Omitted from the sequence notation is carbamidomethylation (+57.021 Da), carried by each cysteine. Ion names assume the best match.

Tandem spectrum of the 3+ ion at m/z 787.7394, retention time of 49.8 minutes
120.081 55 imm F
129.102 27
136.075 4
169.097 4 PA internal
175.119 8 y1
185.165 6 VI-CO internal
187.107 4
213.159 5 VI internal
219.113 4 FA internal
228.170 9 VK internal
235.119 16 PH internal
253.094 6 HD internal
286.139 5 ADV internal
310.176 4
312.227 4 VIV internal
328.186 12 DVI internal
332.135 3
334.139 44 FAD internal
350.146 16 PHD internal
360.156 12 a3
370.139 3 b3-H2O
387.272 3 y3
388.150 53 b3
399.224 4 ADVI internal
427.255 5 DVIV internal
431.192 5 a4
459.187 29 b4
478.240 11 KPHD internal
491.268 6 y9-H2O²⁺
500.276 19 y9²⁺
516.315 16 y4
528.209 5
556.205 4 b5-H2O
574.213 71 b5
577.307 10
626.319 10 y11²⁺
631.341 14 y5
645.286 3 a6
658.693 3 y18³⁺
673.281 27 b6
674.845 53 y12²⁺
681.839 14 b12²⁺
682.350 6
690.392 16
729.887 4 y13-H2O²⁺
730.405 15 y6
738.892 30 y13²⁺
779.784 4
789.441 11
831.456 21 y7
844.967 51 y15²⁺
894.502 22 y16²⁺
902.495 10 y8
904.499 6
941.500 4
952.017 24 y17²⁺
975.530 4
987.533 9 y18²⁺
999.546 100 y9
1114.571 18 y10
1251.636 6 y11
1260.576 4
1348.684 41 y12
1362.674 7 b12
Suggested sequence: [Gln->pyro-Glu]-QEFADVIVKPHDPATVDEVLR (0.99)
Mods: cyclisation to pyroglutamate on the N-terminus; Monoisotopic mass: 2360.2012 Da; Share of listed intensity explained: 89%; Protein match: Cornulin (CRNN, Q9UBG3); Species: Homo sapiens; Neutral mass: 2360.196 Da; Residues the ladder does not order: Q1-F3, I7-V8, V19-L20

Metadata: Organism of origin: Homo sapiens. Fragmentation was carried out by HCD.